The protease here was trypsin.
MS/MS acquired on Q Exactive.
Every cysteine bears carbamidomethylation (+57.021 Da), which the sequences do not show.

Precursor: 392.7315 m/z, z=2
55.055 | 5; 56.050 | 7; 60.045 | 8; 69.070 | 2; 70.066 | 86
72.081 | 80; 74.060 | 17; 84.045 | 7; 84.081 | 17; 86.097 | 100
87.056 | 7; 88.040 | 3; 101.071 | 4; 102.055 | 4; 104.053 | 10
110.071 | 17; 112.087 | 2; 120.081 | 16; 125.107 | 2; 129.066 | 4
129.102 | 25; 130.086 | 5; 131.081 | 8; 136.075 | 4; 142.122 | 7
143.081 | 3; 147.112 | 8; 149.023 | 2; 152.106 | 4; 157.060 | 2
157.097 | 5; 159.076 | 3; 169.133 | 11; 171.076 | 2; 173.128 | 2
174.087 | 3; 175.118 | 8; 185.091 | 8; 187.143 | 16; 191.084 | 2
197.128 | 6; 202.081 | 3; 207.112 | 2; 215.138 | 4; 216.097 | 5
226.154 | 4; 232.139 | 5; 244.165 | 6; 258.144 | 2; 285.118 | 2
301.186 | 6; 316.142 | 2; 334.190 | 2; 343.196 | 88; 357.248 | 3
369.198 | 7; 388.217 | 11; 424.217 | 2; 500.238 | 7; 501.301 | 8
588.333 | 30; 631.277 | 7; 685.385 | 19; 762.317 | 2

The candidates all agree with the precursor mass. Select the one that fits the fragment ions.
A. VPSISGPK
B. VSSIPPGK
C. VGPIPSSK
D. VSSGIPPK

VPSISGPK, candidate A. The counts of b and y ions that match are 9 for A, 4 for B, 4 for C and 4 for D.

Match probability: 99%
Matched peaks: immonium L/I (86.097), y7++ (343.196), immonium P (70.066), immonium V (72.081), y6 (588.333), y1-H2O (129.102), y7 (685.385), immonium K-NH3 (84.081), a2 (169.133), y4 (388.217), y1 (147.112), immonium S (60.045), y5 (501.301), internal-PS (185.091), y3 (301.186), b2 (197.128), y2 (244.165), y1-NH3 (130.086), internal-PS-CO (157.097), y2-H2O (226.154), internal-ISG (258.144), y7-H2O++ (334.190)